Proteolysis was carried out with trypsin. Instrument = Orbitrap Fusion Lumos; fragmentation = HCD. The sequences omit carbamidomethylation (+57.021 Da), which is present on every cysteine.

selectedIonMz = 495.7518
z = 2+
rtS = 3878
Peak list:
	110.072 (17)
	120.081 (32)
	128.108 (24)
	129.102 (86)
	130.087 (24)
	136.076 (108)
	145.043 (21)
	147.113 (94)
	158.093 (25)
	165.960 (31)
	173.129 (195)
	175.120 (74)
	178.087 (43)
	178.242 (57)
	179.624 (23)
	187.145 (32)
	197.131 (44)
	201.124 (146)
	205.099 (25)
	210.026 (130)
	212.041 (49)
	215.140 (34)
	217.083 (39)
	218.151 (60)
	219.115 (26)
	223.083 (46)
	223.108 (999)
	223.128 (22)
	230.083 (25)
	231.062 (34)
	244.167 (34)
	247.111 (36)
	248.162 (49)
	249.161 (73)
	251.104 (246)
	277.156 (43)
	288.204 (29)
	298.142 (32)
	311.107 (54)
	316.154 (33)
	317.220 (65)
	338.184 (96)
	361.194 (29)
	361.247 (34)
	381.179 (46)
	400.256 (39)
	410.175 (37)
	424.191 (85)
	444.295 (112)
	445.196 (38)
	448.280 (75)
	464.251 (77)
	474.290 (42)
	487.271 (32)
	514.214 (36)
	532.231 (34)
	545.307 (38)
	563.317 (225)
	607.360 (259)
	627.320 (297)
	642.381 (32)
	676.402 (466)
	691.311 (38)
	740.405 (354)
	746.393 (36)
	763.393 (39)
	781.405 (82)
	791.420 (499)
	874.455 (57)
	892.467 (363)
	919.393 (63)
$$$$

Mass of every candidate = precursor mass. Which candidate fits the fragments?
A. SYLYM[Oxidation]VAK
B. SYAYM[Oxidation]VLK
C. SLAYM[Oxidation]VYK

SYLYM[Oxidation]VAK, option A.

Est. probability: 99%
Ions assigned: 223.108 (a2); 676.402 (y6-CH4SO); 740.405 (y6); 627.320 (y5); 251.104 (b2); 201.124 (y2-NH3); 136.076 (imm(Y)); 147.113 (y1); 129.102 (y1-H2O); 424.191 (internal LYM[Oxidation]); 464.251 (y4); 317.220 (y3); 218.151 (y2); 400.256 (y4-CH4SO); 410.175 (internal YM[Oxidation]V); 130.087 (y1-NH3)